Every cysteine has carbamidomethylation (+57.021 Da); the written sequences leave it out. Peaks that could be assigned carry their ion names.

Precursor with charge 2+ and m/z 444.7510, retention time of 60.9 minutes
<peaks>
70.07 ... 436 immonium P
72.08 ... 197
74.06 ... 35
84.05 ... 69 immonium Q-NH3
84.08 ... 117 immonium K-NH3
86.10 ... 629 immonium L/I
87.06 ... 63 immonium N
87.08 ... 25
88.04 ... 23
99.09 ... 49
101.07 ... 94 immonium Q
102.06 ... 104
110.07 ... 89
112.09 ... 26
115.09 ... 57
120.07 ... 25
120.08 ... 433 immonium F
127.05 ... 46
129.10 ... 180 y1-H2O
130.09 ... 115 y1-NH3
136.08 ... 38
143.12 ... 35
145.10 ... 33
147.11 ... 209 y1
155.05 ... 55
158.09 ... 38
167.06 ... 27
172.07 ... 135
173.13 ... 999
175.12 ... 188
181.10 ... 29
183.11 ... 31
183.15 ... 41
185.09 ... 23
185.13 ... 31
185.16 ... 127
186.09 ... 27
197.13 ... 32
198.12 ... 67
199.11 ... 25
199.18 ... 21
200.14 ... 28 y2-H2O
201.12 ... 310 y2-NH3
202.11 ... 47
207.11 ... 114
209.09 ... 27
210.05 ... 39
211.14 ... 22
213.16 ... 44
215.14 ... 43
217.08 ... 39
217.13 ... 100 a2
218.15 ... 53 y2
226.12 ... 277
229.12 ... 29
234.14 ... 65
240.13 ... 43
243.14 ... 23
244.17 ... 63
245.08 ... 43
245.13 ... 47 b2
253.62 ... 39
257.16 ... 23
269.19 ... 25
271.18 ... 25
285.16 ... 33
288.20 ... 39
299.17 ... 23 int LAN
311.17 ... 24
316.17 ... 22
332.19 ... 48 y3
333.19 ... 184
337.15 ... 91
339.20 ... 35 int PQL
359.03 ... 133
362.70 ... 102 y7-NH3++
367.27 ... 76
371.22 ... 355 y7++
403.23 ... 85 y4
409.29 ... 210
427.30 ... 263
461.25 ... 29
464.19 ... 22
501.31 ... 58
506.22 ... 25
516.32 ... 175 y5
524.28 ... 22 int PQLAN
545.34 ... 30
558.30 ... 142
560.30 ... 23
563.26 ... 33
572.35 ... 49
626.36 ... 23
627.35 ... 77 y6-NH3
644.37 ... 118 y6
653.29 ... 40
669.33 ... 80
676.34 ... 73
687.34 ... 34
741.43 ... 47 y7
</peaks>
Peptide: FPQLANAK, 0.99
Modifications: none; Elemental formula: C41H65N11O11; Error: +1.1 ppm; Matched intensity: 42%; Bond coverage: 7 of 7; Source protein: Putative serine protease K12H4.7 (K12H4.7, P34528); Location: 173-180; Taxon: Caenorhabditis elegans; Residues the ladder does not order: none

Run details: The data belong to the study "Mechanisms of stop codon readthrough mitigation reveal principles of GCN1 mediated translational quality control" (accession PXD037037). Species in the dataset: Caenorhabditis elegans and Homo sapiens. Protein digestion was performed with trypsin. Measured on Q Exactive HF (HCD).